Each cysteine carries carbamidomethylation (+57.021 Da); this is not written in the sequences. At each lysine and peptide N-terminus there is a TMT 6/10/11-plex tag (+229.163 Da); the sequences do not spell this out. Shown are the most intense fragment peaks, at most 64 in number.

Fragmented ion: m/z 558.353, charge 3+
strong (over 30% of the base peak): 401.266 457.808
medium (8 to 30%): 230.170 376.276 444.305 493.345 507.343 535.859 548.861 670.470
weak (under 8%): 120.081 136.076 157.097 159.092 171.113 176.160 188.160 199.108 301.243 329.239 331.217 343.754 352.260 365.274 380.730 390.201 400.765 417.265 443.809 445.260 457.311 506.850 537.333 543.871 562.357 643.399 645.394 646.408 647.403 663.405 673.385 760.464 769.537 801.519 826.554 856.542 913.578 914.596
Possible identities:
1. TLLLVGSPTWK (99%)
PTMs: only the fixed ones
Matched intensity: 24%
Bond coverage: 9 of 10
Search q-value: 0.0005
Species: Felis catus
Observed mass: 1672.037 Da
What each peak is:
| m/z | ion |
|---|---|
| 376.28 | y1 |
| 562.36 | y2 |
| 663.41 | y3 |
| 760.46 | y4 |
| 380.73 | y4^2 |
| 331.22 | b1 |
| 444.31 | b2 |
| 670.47 | b4 |
| 769.54 | b5 |
| 826.55 | b6 |
| 913.58 | b7 |
| 645.39 | y3-18 |
| 159.09 | imm W |
| 230.17 | tag ion |

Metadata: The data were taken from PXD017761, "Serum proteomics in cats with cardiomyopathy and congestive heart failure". Species of origin: Felis catus. The study looks for serum protein biomarkers of feline primary cardiomyopathy with congestive heart failure. Serum from cats with cardiomyopathy and congestive heart failure, cats with asymptomatic cardiomyopathy and healthy cats was compared by TMT-based quantitative proteomics. Each run is a TMT sixplex pool of five samples plus a pooled internal standard. Sample conditions: material: serum. Proteolytic enzyme: trypsin. Source instrument: Q Exactive.